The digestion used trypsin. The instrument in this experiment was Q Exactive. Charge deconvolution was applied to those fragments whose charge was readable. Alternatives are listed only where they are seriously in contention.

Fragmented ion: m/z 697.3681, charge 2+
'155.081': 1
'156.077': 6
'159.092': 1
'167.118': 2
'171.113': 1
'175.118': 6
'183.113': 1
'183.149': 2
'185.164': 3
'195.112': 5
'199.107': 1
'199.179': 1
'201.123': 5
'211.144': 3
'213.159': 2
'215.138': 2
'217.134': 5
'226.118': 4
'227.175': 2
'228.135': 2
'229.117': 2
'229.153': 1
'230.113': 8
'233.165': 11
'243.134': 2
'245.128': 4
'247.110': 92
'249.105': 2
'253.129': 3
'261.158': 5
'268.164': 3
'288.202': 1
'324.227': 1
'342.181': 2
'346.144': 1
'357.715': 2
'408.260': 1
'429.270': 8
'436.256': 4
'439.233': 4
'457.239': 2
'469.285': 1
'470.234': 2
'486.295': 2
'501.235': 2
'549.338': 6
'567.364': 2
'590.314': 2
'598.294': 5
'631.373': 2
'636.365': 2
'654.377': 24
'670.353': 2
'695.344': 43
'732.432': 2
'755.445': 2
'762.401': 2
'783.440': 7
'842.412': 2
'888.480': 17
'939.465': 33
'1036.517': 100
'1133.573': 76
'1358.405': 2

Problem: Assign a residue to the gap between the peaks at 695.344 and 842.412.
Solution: Here the gap is 147.068, a match for phenylalanine (F) with its residue mass of 147.068.

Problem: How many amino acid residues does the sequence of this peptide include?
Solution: It has 13 residues.

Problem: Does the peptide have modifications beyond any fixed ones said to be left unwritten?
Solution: No, none.

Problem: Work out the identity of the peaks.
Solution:
* 155.081 = int(PG)
* 167.118 = int(PP-CO)
* 175.118 = y1
* 183.149 = int(LP-CO)
* 195.112 = int(PP)
* 211.144 = int(LP)
* 217.134 = int(PF-CO)
* 233.165 = a2
* 245.128 = int(PF)
* 261.158 = b2
* 342.181 = int(PPF)
* 439.233 = int(PPPF)
* 470.234 = y9++
* 501.235 = y5
* 598.294 = y6
* 695.344 = y7
* 842.412 = y8
* 939.465 = y9
* 1036.517 = y10
* 1133.573 = y11

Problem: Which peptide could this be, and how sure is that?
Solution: FLPPPFPPPGGDR (prob. 99%)

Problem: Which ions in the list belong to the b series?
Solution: b2.

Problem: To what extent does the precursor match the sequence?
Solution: The calculated value is m/z 697.3668, and the resulting error is +1.9 ppm.

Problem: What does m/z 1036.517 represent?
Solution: m/z 1036.517 represents y10, namely the last 10 residues (PPFPPPGGDR), charge 1+.